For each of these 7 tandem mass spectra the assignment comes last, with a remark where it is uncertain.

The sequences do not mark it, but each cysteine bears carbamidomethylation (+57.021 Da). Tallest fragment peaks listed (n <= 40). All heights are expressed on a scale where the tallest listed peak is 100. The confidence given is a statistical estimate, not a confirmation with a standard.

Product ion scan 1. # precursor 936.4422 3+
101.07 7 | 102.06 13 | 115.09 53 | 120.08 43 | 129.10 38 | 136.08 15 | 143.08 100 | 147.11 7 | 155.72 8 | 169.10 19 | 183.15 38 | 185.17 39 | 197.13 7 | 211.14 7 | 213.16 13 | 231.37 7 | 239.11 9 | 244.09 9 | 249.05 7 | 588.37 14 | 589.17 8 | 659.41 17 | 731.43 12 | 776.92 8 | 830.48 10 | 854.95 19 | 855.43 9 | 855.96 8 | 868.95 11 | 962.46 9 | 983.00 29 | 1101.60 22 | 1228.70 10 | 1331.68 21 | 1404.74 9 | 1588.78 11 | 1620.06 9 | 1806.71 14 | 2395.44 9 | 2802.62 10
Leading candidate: AAAGDDDDIDLFGEATEEELAALEAKK
Conf.: high
Other candidates: none in contention
Modified residues: none; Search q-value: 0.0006; Neutral mass: 2806.305 Da
Assignments: {"y1": 147.11, "y5": 588.37, "y6": 659.41, "y10": 1101.60, "y12": 1331.68, "y15": 1588.78, "b2": 143.08, "y1-H2O": 129.10, "a2": 115.09, "int(AGD)": 244.09, "immonium E": 102.06, "immonium F": 120.08}

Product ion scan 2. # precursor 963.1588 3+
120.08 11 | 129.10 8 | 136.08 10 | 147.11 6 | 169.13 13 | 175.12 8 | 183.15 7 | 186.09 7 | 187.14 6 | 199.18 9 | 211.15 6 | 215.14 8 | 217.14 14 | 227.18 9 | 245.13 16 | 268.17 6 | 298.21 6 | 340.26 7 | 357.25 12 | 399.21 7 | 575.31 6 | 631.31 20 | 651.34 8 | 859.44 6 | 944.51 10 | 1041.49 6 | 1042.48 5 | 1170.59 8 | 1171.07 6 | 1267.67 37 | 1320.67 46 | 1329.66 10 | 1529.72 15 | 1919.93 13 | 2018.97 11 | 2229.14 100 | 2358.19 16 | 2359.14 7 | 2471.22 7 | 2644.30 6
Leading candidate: LMATLEPLVSDTNCRPVFLVGPEGSGK
Conf.: high
Other candidates: none in contention
Modified residues: only the fixed ones; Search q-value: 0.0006; Neutral mass: 2886.455 Da
Assignments: {"y1": 147.11, "y7": 631.31, "y16++": 859.44, "y18": 1919.93, "y19": 2018.97, "y21": 2229.14, "y22": 2358.19, "b2": 245.13, "b11": 1170.59, "y1-H2O": 129.10, "y22-NH3++": 1171.07, "b4-H2O": 399.21, "a2": 217.14, "int(PL-CO)": 183.15, "int(TL-CO)": 187.14, "int(PL)": 211.15, "int(TL)": 215.14, "immonium F": 120.08}

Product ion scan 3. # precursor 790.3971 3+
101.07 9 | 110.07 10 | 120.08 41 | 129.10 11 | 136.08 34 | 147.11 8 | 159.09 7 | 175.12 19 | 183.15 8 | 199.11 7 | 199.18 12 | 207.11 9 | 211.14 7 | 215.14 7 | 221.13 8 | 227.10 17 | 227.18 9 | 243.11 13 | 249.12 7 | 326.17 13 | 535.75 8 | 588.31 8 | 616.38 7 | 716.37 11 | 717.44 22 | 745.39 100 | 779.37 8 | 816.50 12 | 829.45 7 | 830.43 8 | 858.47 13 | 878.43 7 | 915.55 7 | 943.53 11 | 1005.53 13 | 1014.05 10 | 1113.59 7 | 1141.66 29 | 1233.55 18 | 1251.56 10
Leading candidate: YPGDDRLDFATLFIPTADSVR
Conf.: high
Other candidates: none in contention
Modified residues: none; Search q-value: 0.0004; Neutral mass: 2368.169 Da
Assignments: {"y1": 175.12, "y7": 745.39, "y8": 858.47, "y9": 1005.53, "b11": 1251.56, "b2-H2O": 243.11, "b11-H2O": 1233.55, "int(IP-CO)": 183.15, "int(PT)": 199.11, "int(IP)": 211.14, "int(TL)": 215.14, "immonium F": 120.08, "immonium Y": 136.08}

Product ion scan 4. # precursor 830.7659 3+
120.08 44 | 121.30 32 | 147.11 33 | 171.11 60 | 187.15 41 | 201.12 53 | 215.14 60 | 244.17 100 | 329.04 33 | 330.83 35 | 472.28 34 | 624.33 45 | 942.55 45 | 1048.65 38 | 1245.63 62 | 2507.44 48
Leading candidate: VALTDAASVASLMM[Oxidation]TAEAAVVDLPK
Conf.: low
Other candidates: VALTDAASVASLM[Oxidation]MTAEAAVVDLPK (very low)
Neutral mass: 2489.276 Da
Assignments (first sequence): {"y1": 147.11, "y2": 244.17, "y4": 472.28, "b2": 171.11, "b7-H2O": 624.33}

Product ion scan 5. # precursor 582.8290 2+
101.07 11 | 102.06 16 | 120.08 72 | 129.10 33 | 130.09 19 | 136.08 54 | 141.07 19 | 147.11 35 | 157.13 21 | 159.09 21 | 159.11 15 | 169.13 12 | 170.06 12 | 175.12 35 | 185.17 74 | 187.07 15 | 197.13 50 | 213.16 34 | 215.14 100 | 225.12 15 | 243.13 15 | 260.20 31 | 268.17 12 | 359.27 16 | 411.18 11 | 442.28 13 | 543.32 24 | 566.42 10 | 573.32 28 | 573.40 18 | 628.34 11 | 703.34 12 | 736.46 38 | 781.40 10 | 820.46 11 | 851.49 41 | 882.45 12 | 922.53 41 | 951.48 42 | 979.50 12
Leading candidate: ELADYTLVLK
Conf.: very high
Other candidates: none in contention
Modified residues: none; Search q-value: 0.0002; Neutral mass: 1163.643 Da
Assignments: {"y1": 147.11, "y2": 260.20, "y3": 359.27, "y5": 573.40, "y6": 736.46, "y7": 851.49, "y8": 922.53, "b2": 243.13, "y1-H2O": 129.10, "y1-NH3": 130.09, "b2-H2O": 225.12, "b4-H2O": 411.18, "a1": 102.06, "a2": 215.14, "int(LV-CO)": 185.17, "int(AD)": 187.07, "int(LV)": 213.16, "immonium Y": 136.08}

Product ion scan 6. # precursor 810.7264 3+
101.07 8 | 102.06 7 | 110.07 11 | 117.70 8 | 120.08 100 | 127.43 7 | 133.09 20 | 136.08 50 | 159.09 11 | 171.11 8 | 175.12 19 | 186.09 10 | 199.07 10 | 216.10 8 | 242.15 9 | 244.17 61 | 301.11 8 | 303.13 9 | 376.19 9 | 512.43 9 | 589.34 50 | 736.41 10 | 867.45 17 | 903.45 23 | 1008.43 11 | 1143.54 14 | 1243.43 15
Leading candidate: TNSSVDVGGQTAGIFEMFPFTPK
Conf.: high
Other candidates: none in contention
Modified residues: none; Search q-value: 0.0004; Neutral mass: 2429.157 Da
Assignments: {"y2": 244.17, "y5": 589.34, "y6": 736.41, "y7": 867.45, "y9": 1143.54, "b2": 216.10, "b3": 303.13, "b2-NH3": 199.07, "int(GQ)": 186.09, "int(AGI)": 242.15, "immonium Q": 101.07, "immonium E": 102.06, "immonium F": 120.08}

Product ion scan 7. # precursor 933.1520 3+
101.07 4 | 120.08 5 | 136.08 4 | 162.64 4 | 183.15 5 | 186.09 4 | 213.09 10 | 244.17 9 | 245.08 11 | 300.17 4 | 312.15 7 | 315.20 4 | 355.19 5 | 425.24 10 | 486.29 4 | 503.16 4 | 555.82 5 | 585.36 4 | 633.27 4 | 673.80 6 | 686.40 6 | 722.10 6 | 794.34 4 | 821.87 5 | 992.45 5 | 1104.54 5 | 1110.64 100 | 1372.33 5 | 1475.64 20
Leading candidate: IMRPQSM[Oxidation]IEEDEVLPDVITVIEPK
Conf.: low
Other candidates: IM[Oxidation]RPQSMIEEDEVLPDVITVIEPK (very low)
Neutral mass: 2796.434 Da
Assignments (first sequence): {"y2": 244.17, "y4": 486.29, "y5": 585.36, "y6": 686.40, "y10": 1110.64, "y10++": 555.82, "b11++": 673.80, "b12": 1475.64, "y3-H2O": 355.19, "int(PD)": 213.09, "int(ED)": 245.08, "int(PDV)": 312.15, "int(VLPD)": 425.24, "immonium Q": 101.07}

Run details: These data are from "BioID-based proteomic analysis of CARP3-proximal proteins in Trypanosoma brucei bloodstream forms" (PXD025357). The sample material stems from Trypanosoma brucei. The proteins had been digested by trypsin. Source instrument: Q Exactive. Fragment m/z values are singly charged equivalents where a charge could be assigned, and as recorded otherwise.